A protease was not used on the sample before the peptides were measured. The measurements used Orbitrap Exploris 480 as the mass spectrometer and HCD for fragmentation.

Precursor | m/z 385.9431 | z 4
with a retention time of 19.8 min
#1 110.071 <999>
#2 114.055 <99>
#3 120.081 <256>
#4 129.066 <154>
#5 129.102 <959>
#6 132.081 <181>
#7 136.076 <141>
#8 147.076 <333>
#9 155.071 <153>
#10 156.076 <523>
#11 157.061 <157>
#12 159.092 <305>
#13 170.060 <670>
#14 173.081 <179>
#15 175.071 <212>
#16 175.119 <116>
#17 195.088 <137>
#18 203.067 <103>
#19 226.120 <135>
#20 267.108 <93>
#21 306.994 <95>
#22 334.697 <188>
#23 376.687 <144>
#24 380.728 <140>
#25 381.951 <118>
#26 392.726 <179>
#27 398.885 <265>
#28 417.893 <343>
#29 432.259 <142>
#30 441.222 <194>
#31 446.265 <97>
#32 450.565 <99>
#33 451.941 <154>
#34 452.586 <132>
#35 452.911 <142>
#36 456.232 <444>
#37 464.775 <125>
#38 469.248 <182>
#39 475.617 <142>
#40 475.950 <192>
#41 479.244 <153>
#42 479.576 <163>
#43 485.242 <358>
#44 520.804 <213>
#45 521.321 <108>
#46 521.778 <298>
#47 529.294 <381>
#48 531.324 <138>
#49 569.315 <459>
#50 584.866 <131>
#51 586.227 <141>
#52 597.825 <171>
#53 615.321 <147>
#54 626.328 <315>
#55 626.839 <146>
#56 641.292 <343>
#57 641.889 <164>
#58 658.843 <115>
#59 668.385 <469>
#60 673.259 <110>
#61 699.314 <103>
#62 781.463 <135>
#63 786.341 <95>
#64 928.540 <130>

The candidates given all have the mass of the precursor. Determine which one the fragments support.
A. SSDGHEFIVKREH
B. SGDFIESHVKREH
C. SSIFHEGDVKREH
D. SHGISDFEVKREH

Best fit: A

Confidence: 0.99
Peak assignments:
m/z 156.076: y1
m/z 441.222: y3
m/z 569.315: y4
m/z 668.385: y5
m/z 334.697: y5^2+
m/z 781.463: y6
m/z 928.540: y7
m/z 464.775: y7^2+
m/z 529.294: y8^2+
m/z 597.825: y9^2+
m/z 398.885: y9^3+
m/z 626.328: y10^2+
m/z 417.893: y10^3+
m/z 456.232: y11^3+
m/z 485.242: y12^3+
m/z 175.071: b2
m/z 267.108: y2-H2O
m/z 157.061: b2-H2O
m/z 147.076: a2
m/z 195.088: internal-GH
m/z 203.067: internal-SD
m/z 110.071: imm. H
m/z 120.081: imm. F